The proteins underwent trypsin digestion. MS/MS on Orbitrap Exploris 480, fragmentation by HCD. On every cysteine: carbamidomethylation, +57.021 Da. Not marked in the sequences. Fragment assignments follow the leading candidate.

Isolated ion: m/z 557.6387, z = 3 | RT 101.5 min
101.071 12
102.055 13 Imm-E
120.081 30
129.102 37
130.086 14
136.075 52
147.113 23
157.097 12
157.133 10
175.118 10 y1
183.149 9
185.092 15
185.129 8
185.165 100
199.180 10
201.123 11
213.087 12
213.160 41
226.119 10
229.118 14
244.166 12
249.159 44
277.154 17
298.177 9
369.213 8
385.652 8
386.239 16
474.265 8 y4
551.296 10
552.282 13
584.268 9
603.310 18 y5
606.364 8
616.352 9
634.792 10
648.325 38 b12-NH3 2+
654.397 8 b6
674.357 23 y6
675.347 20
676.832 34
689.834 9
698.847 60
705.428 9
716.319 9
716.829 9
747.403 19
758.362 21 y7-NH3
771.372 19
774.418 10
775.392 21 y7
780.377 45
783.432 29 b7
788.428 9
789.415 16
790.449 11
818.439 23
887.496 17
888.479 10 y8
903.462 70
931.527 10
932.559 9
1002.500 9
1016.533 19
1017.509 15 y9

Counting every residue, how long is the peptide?
It has 15 residues.

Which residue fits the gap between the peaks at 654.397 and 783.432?
That is a gap of 129.035, so it matches glutamate (E) (residue mass 129.043).

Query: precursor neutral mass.
1669.894 Da. Working: subtract the proton mass 1.00728 from the m/z, then multiply by 3.

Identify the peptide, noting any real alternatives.
GLRDVLELTAEDIAR
ID confidence: very high

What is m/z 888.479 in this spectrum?
m/z 888.479 represents y8, namely the last 8 residues (LTAEDIAR), charge 1+.

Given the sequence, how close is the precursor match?
Compared with the calculated m/z (557.6406), the error amounts to -3.4 ppm.

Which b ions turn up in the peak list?
b6 and b7.

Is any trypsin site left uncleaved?
1 skipped, after R3.